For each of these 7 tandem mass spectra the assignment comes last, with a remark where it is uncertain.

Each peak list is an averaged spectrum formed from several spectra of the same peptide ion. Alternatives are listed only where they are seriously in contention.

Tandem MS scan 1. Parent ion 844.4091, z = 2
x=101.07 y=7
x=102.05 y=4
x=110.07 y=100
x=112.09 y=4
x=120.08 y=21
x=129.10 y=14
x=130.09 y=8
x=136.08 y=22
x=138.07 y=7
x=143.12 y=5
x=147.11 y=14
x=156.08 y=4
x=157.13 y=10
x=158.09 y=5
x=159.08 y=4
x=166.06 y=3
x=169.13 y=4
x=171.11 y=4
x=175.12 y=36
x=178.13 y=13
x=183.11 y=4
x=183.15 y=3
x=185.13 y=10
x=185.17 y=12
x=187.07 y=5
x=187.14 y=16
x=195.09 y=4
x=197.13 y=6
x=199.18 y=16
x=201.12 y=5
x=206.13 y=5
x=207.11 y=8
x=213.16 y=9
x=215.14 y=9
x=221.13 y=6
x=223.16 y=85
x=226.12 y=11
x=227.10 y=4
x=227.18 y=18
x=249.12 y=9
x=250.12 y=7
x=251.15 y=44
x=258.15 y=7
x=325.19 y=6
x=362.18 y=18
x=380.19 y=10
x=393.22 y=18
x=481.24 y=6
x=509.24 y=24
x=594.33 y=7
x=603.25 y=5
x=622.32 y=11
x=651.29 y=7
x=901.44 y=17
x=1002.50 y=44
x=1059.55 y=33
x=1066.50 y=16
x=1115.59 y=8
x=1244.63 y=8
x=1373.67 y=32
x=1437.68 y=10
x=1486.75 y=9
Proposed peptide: HIEELPQVM[Oxidation]SDAFR [90%]
Elemental formula: C73H114N20O24S
Source protein: Acetolactate synthase isozyme 1 large subunit (ilvB, P08142)
Peak labels: {"101.07": "immonium Q", "102.05": "immonium E", "110.07": "immonium H", "112.09": "immonium R-NH3", "120.08": "immonium F", "158.09": "y1-NH3", "159.08": "internal-DA-CO", "175.12": "y1", "187.07": "internal-DA", "223.16": "a2", "226.12": "internal-PQ", "251.15": "b2", "325.19": "internal-PQV", "362.18": "b3-H2O", "380.19": "b3", "393.22": "y3", "481.24": "a4", "509.24": "b4", "594.33": "a5", "622.32": "b5", "1002.50": "y9-CH4SO", "1066.50": "y9", "1115.59": "y10-CH4SO", "1244.63": "y11-CH4SO", "1373.67": "y12-CH4SO", "1437.68": "y12", "1486.75": "y13-CH4SO"}

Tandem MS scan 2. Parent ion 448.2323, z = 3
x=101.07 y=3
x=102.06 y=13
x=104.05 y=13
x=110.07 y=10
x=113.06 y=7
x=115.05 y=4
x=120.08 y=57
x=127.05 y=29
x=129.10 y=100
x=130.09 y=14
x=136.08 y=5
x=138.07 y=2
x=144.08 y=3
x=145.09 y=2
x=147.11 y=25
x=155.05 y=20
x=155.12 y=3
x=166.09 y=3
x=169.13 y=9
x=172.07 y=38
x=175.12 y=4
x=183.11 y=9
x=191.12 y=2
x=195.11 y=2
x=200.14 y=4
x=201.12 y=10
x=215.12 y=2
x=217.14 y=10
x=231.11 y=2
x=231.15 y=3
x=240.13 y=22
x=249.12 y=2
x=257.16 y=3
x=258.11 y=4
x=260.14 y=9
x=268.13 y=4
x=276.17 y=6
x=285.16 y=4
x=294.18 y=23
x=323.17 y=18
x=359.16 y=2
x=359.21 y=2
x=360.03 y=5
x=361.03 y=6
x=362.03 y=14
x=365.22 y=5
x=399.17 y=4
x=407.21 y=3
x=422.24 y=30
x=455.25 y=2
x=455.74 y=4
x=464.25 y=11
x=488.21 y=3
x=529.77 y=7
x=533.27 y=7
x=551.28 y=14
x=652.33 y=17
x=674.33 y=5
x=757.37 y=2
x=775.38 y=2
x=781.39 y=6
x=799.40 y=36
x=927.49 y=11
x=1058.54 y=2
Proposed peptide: GNIMKFTEGAFK [99%]
Elemental formula: C61H95N15O17S
Source protein: Isocitrate dehydrogenase [NADP] (icd, P08200)
Peak labels: {"102.06": "immonium E", "104.05": "immonium M", "120.08": "immonium F", "129.10": "y1-H2O", "130.09": "y1-NH3", "144.08": "a2", "147.11": "y1", "155.05": "b2-NH3", "172.07": "b2", "183.11": "y3++", "231.11": "internal-FT-H2O", "249.12": "internal-FT", "257.16": "a3", "258.11": "internal-EGA", "260.14": "internal-MK", "268.13": "b3-NH3", "276.17": "y2-H2O", "285.16": "b3", "294.18": "y2", "359.16": "internal-TEGA", "365.22": "y3", "399.17": "b4-NH3", "407.21": "internal-MKF", "422.24": "y4", "455.25": "y8-H2O++", "455.74": "y8-NH3++", "464.25": "y8++", "529.77": "y9++", "533.27": "y5-H2O", "551.28": "y5", "652.33": "y6", "674.33": "b6-NH3", "775.38": "b7-NH3", "781.39": "y7-H2O", "799.40": "y7", "927.49": "y8", "1058.54": "y9"}

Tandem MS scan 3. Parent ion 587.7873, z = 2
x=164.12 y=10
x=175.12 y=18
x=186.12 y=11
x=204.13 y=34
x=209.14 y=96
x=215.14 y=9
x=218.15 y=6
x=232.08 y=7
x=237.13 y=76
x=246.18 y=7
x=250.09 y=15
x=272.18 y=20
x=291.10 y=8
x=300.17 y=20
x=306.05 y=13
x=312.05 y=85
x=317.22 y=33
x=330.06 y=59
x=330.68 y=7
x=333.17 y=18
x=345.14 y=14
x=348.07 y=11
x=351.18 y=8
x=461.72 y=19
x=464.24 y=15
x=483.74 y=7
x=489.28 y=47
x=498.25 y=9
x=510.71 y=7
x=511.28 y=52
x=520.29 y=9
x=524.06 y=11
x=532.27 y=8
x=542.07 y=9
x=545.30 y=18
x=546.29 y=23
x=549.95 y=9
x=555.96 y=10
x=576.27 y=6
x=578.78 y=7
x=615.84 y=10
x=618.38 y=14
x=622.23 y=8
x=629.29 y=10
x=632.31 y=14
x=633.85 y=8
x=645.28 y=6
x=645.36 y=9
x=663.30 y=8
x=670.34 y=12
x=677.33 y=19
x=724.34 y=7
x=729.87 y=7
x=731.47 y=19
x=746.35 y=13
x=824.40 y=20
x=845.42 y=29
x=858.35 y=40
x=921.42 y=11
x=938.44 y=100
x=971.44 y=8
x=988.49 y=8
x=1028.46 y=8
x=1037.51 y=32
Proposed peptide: HVNFMGGDLGK [99%]
Elemental formula: C51H79N15O15S
Source protein: Thiol:disulfide interchange protein DsbA (dsbA, P0AEG4)
Peak labels: {"186.12": "y2-H2O", "204.13": "y2", "209.14": "a2", "237.13": "b2", "317.22": "y3", "333.17": "b3-H2O", "351.18": "b3", "498.25": "b4", "546.29": "y6", "629.29": "b5", "677.33": "y7", "824.40": "y8", "858.35": "b8", "921.42": "y9-NH3", "938.44": "y9", "971.44": "b9", "1028.46": "b10", "1037.51": "y10"}

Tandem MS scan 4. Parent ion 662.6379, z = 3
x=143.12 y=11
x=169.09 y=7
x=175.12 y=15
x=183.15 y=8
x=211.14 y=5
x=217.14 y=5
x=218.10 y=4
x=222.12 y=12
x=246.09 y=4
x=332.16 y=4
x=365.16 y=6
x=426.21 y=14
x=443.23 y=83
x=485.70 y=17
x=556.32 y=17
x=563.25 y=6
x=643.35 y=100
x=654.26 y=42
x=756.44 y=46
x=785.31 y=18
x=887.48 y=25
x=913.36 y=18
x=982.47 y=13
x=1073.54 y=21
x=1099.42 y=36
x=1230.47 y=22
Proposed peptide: HGLADC[Carbamidomethyl]MQGEMISLPGNR [99%]
Elemental formula: C80H132N26O27S3
Source protein: ATP synthase subunit alpha (atpA, P0ABB0)
Peak labels: {"175.12": "y1", "183.15": "internal-LP-CO", "211.14": "internal-LP", "222.12": "y4++", "332.16": "internal-MIS", "426.21": "y4-NH3", "443.23": "y4", "485.70": "b9++", "556.32": "y5", "643.35": "y6", "654.26": "b6", "756.44": "y7", "785.31": "b7", "887.48": "y8", "913.36": "b8", "1073.54": "y10", "1099.42": "b10", "1230.47": "b11"}

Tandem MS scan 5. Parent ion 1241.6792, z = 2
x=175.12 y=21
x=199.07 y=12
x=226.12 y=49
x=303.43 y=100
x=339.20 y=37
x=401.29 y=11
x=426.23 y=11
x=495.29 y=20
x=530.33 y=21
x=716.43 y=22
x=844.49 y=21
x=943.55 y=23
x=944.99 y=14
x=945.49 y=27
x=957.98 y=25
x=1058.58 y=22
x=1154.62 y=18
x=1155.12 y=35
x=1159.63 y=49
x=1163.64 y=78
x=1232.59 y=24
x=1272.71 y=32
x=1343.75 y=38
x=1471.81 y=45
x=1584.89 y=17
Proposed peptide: GVPQLSTNTIQALTDVQSVELLR [99%]
Elemental formula: C107H184N30O37
Peak labels: {"175.12": "y1", "226.12": "internal-PQ", "339.20": "internal-PQL", "401.29": "y3", "426.23": "internal-PQLS", "495.29": "b5", "530.33": "y4", "716.43": "y6", "844.49": "y7", "943.55": "y8", "1058.58": "y9", "1154.62": "y21-H2O++", "1155.12": "y21-NH3++", "1159.63": "y10", "1163.64": "y21++", "1272.71": "y11", "1343.75": "y12", "1471.81": "y13", "1584.89": "y14"}

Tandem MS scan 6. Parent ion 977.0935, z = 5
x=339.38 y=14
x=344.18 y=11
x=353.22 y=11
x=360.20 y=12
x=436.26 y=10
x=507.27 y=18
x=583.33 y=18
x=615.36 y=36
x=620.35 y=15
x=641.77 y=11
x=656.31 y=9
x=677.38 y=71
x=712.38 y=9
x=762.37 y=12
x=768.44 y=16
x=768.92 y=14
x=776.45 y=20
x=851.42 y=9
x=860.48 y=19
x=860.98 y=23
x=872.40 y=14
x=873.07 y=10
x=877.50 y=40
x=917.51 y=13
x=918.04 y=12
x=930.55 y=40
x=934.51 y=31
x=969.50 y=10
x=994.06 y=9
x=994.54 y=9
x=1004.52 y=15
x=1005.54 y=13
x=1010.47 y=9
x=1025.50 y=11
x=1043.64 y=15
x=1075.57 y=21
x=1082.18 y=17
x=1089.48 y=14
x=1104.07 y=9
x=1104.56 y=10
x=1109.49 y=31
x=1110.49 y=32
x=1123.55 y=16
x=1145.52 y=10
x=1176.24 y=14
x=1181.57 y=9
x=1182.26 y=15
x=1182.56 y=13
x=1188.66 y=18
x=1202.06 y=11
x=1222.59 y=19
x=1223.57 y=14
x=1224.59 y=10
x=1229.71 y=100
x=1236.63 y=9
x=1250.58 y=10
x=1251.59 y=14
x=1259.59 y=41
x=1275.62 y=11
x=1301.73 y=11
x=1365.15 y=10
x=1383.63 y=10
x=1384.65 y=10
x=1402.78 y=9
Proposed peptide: HFSTTPAEKN[Deamidated]LPVLLALIGIWYNNFFGAETEAILPYDQYMHR [55%]; another sequence or form [45%]
Peak labels: {"344.18": "a3", "712.38": "b13++", "768.44": "b21+++", "768.92": "b14++", "860.98": "b16++", "917.51": "b17++", "994.06": "b19-NH3++", "994.54": "b19-NH3++ isotope", "1109.49": "y8", "1110.49": "y8 isotope", "1222.59": "y9", "1223.57": "y9 isotope", "1224.59": "y9 2nd isotope"}

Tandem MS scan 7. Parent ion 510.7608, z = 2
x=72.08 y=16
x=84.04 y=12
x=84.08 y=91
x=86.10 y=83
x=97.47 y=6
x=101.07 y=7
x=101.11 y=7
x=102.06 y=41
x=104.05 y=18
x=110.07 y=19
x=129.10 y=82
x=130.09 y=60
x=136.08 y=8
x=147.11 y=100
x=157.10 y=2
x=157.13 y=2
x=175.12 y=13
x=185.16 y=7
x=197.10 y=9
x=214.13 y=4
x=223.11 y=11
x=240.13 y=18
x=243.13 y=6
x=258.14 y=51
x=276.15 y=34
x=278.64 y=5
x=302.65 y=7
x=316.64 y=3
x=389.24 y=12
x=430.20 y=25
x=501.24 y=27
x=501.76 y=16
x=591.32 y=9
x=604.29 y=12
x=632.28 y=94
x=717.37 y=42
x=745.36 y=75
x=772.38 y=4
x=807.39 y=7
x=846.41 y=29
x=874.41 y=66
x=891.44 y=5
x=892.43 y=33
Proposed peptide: GRTDAMLEK [99%]
Elemental formula: C41H73N13O15S
Source protein: Quinone-dependent D-lactate dehydrogenase (dld, P06149)
Peak labels: {"84.04": "immonium E-H2O", "84.08": "immonium K-NH3", "86.10": "immonium L/I", "101.11": "immonium K", "102.06": "immonium E", "104.05": "immonium M", "129.10": "y1-H2O", "130.09": "y1-NH3", "147.11": "y1", "197.10": "b2-NH3", "214.13": "b2", "243.13": "internal-LE", "258.14": "y2-H2O", "276.15": "y2", "316.64": "b6++", "389.24": "y3", "430.20": "b4", "501.24": "b5", "501.76": "prec-H2O++", "591.32": "y5", "604.29": "a6", "632.28": "b6", "717.37": "a7", "745.36": "b7", "807.39": "y7", "846.41": "a8", "874.41": "b8"}

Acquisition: The sample was prepared from Escherichia coli. Fragmented by HCD.